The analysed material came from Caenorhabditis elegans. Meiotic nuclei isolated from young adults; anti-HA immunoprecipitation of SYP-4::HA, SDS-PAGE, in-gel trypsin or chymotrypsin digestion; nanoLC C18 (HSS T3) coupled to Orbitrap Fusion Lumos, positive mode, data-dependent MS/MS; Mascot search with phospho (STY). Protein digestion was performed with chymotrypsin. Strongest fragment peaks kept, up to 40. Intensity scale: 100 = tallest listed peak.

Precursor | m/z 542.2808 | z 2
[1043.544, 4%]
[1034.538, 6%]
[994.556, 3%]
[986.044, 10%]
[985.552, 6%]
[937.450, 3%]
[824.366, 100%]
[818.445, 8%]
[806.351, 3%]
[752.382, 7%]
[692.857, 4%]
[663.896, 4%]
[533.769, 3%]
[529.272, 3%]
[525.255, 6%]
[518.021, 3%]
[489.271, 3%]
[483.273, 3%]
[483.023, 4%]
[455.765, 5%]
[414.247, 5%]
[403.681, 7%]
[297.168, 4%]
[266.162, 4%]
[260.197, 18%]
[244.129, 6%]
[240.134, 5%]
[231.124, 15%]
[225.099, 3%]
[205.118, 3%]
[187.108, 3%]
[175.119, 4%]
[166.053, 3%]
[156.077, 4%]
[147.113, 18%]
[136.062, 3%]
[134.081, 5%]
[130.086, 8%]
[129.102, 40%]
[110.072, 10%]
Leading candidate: SHRGSPSDIK
ID confidence: fairly high, 90%
Mods: none; Bonds covered: 4 of 9; Source protein: Galectin (lec-5, G5EFI4); Taxon: Caenorhabditis elegans; Observed mass: 1082.547 Da; Order not fixed by the main ion series: S1-H2, R3-S5, P6-D8
Peaks accounted for: 110.072 immonium H, 129.102 y1-H2O, 130.086 y1-NH3, 147.113 y1, 225.099 b2, 260.197 y2, 403.681 b8-H2O^2, 525.255 b5, 533.769 p-NH3^2, 806.351 b8-H2O, 824.366 b8, 937.450 b9